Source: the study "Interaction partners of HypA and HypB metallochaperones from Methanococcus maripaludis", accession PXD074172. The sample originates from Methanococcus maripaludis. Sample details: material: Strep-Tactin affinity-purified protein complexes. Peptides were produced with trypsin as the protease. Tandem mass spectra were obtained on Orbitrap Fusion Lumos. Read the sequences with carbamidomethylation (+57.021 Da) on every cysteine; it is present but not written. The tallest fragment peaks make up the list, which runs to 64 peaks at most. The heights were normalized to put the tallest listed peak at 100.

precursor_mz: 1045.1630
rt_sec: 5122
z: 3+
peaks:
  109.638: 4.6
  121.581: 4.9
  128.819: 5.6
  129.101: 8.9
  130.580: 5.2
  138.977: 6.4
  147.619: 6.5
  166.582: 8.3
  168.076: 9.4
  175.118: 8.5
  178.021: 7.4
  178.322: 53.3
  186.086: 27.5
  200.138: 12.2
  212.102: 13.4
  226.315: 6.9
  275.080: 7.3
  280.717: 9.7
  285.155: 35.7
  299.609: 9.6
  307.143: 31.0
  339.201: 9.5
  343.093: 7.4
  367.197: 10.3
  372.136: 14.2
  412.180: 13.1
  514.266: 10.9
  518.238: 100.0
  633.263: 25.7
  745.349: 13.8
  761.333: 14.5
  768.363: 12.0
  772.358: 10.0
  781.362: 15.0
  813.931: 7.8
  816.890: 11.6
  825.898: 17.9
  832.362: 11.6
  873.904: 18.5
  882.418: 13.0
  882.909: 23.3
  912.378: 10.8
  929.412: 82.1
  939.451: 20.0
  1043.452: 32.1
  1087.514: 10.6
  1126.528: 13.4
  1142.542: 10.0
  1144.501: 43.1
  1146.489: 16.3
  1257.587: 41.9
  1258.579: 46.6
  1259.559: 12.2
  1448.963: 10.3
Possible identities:
  QGVVFM(+15.99)PFHFAETAANILTNPAQDPNCK (90%)
Elemental formula: C139H209N37O42S2
Calculated monoisotopic mass: 3132.4797 Da
Intensity explained: 64%
Bond coverage: 12 of 27
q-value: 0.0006
Source protein: F420-dependent formate dehydrogenase 1 subunit alpha (fdhA1, Q6LXQ1)
Precursor neutral mass: 3132.467 Da
Order not shown by the fragments: Q1-G2, V4-N16, P25-N26, C27-K28
Peak labels:
ion	m/z
y(2)	307.143
y(4)	518.238
y(5)	633.263
y(6)	761.333
y(7)	832.362
y(8)	929.412
y(9)	1043.452
y(10)	1144.501
y(11)	1257.587
b(2)	186.086
b(3)	285.155
b(16)++	882.418
y(1)-H2O	129.101
y(8)-NH3	912.378
b(2)-H2O	168.076
b(4)-NH3	367.197
b(5)-NH3	514.266
b(13)-H2O++	745.349
b(14)-NH3++	781.362
b(16)-NH3++	873.904
int NP	212.102
int NC	275.080
int PAQD	412.180
y(11) 13C	1258.579